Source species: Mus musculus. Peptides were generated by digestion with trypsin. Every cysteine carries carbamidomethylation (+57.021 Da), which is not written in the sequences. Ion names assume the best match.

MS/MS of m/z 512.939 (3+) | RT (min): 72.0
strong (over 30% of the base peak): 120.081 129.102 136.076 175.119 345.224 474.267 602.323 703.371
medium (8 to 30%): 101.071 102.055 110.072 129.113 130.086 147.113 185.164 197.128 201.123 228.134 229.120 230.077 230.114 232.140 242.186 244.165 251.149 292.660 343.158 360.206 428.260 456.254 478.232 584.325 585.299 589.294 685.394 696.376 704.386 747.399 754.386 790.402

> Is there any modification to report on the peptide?
No, none.

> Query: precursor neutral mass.
Mass (neutral) 1535.795 Da, computed as (m/z − 1.00728) × 3.

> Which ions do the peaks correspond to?
175.119	y1
232.140	y2
345.224	y3
474.267	y4
602.323	y5
703.371	y6
790.402	y7
242.186	b2
747.399	b6
456.254	y4-H2O
585.299	y5-NH3
292.660	y5-H2O++
201.123	int. LD-CO
229.120	int. LD
230.077	int. DN
230.114	int. TQ
343.158	int. LDN
101.071	Imm-Q
102.055	Imm-E
129.113	Imm-R
136.076	Imm-Y

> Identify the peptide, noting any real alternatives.
  IKLDNYSTQELGR (prob. 98%)

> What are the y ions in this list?
y1, y2, y3, y4, y5, y6 and y7.